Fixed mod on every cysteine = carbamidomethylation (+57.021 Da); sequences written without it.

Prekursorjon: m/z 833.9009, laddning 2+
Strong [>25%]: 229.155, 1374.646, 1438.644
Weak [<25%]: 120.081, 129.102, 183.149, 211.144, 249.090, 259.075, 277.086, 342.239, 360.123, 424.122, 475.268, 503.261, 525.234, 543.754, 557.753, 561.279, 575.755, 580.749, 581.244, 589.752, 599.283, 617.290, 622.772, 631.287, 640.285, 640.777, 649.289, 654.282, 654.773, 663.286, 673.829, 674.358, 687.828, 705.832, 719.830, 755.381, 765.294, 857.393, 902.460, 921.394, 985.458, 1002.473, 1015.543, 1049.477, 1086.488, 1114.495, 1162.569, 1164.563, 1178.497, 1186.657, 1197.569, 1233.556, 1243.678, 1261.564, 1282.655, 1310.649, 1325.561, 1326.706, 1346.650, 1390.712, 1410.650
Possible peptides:
1) M[+15.9949]EM[+15.9949]GGNLRQEFLPL | 99%
Elemental formula: C71H115N19O23S2
Intensity explained: 70%
Bonds covered: 9 of 13
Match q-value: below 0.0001
Species: Pisum sativum
Measured neutral mass: 1665.787 Da
Residues whose order the peaks leave open: M1-E2, G5-L7, P13-L14
Labelled peaks: 229.155 y2 | 342.239 y3 | 1186.657 y10 | 1243.678 y11 | 1390.712 y12 | 277.086 b2 | 424.122 b3 | 765.294 b7 | 921.394 b8 | 525.234 b9++ | 1178.497 b10 | 589.752 b10++ | 1325.561 b11 | 663.286 b11++ | 1438.644 b12 | 719.830 b12++ | 211.144 y2-H2O | 259.075 b2-H2O | 360.123 b3-CH4SO | 857.393 b8-CH4SO | 985.458 b9-CH4SO | 1114.495 b10-CH4SO | 580.749 b10-H2O++ | 581.244 b10-NH3++ | 1261.564 b11-CH4SO | 654.282 b11-H2O++ | 654.773 b11-NH3++ | 1374.646 b12-CH4SO | 249.090 a2 | 1410.650 a12 | 561.279 int. RQEF | 120.081 imm F

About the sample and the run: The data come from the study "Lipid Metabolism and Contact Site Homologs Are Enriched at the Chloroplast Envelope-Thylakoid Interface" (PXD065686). The specimen is from Lathyrus oleraceus. Sample details: material: chloroplast membrane fraction; extract: sucrose gradient membrane fraction, in-gel tryptic digest. enzyme=trypsin. Instrument for these spectra: Orbitrap Eclipse.